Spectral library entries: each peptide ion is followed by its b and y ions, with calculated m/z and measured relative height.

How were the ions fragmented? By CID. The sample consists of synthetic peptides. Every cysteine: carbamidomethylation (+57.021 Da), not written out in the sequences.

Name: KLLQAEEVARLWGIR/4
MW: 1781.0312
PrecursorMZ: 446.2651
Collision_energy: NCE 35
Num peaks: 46
173.116 1 y3++
175.119 2 y1
178.139 1 b3++
242.168 10 b4++
242.186 10 b2
266.156 1 y4++
267.501 1 y6+++
277.687 8 b5++
288.203 1 y2
291.180 1 y7+++
322.698 1 y5++
324.203 10 y8+++
342.208 37 b6++
345.224 8 y3
355.270 12 b3
367.217 6 y9+++
380.224 2 b10+++
400.748 5 y6++
406.729 20 b7++
410.231 11 y10+++
417.919 1 b11+++
433.910 22 y11+++
436.267 63 y7++
456.263 2 b8++
476.597 5 y12+++
479.945 4 b12+++
483.329 22 b4
485.801 51 y8++
491.782 1 b9++
514.291 7 y13+++
531.304 3 y4
536.647 1 b14+++
550.322 100 y9++
554.366 19 b5
569.833 3 b10++
614.844 21 y10++
626.375 4 b11++
644.388 1 y5
650.362 13 y11++
683.409 9 b6
714.391 1 y12++
719.414 1 b12++
770.933 1 y13++
812.451 7 b7
911.520 1 b8
982.557 1 b9

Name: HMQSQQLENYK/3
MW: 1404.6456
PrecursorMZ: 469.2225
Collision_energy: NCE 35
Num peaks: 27
147.113 2 y1
199.086 1 b3++
212.613 1 y3++
242.602 11 b4++
269.107 11 b2
306.632 48 b5++
310.176 5 y2
333.676 22 y5++
370.661 98 b6++
397.706 46 y6++
424.219 12 y3
427.203 83 b7++
461.735 9 y7++
484.197 20 b4
491.724 8 b8++
505.251 5 y8++
548.746 4 b9++
553.262 100 y4
569.280 1 y9++
612.256 31 b5
630.277 11 b10++
666.346 99 y5
740.314 37 b6
794.404 82 y6
853.398 2 b7
922.463 1 y7
1096.484 1 b9

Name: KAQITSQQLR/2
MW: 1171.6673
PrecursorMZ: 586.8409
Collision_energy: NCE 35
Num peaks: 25
175.119 11 y1
200.139 10 b2
288.203 9 y2
315.184 2 b6++
316.180 1 y5++
328.198 7 b3
366.704 2 y6++
379.214 2 b7++
416.262 9 y3
423.246 6 y7++
441.282 16 b4
443.243 4 b8++
487.275 9 y8++
522.793 23 y9++
542.330 14 b5
544.320 24 y4
629.362 5 b6
631.352 36 y5
732.400 89 y6
757.420 5 b7
845.484 45 y7
885.479 7 b8
973.543 30 y8
998.563 20 b9
1044.580 100 y9

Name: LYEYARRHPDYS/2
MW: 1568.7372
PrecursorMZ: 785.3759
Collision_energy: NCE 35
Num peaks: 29
269.113 1 y2
277.155 1 b2
384.140 1 y3
398.703 1 b6++
406.197 1 b3
465.731 1 y7++
476.754 1 b7++
481.193 3 y4
501.249 1 y8++
545.283 4 b8++
569.261 1 b4
582.781 7 y9++
593.809 1 b9++
618.252 1 y5
640.298 1 b5
647.302 1 y10++
651.323 100 b10++
728.834 1 y11++
732.855 4 b11++
774.353 1 y6
796.399 2 b6
930.454 1 y7
952.500 4 b7
1001.491 1 y8
1089.559 1 b8
1164.554 1 y9
1186.612 1 b9
1293.597 1 y10
1301.639 1 b10